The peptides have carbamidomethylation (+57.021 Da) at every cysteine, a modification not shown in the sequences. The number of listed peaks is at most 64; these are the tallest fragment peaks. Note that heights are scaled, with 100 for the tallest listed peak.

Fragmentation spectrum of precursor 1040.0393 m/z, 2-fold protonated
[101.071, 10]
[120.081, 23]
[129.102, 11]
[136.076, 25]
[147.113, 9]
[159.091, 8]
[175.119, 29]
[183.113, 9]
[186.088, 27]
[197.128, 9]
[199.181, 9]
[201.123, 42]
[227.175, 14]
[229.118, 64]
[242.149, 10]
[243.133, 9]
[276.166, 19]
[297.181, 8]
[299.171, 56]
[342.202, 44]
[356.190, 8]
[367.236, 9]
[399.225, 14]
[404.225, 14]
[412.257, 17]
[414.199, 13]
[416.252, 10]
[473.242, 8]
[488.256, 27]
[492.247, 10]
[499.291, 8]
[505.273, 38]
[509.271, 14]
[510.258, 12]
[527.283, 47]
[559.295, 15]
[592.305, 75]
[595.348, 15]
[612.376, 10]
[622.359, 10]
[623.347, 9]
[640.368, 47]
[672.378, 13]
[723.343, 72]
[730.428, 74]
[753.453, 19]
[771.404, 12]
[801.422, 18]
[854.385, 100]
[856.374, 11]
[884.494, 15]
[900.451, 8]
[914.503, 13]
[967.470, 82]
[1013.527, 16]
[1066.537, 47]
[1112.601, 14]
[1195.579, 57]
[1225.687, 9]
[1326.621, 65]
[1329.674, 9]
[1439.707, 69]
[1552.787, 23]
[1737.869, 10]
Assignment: DLIGQILMEVLMMSTQTR
Assignment confidence: 99%
Modified residues: none | Molecular formula: C88H155N23O28S3 | Precursor error: +3.2 ppm | Bonds covered: 16 of 17 | Precursor neutral mass: 2078.064 Da | Order not fixed by the main ion series: D1-L2
Labelled peaks:
mz,ion
175.119,y(1)
276.166,y(2)
404.225,y(3)
505.273,y(4)
592.305,y(5)
723.343,y(6)
854.385,y(7)
967.470,y(8)
1066.537,y(9)
1195.579,y(10)
1326.621,y(11)
1439.707,y(12)
1552.787,y(13)
1737.869,y(15)
229.118,b(2)
342.202,b(3)
399.225,b(4)
527.283,b(5)
640.368,b(6)
753.453,b(7)
884.494,b(8)
1013.527,b(9)
1112.601,b(10)
1225.687,b(11)
509.271,b(5)-H2O
510.258,b(5)-NH3
622.359,b(6)-H2O
201.123,a(2)
499.291,a(5)
612.376,a(6)
186.088,int(GQ)
199.181,int(LI-CO)
227.175,int(LI)
242.149,int(QI)
299.171,int(IGQ)
412.257,int(LIGQ)
473.242,int(LMEV)
101.071,Q immonium

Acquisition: The biological material was derived from Homo sapiens. Recorded for this sample: material: cell line; strain: SNU119. Digestion of the proteins employed trypsin. The peptide ions were fragmented by HCD.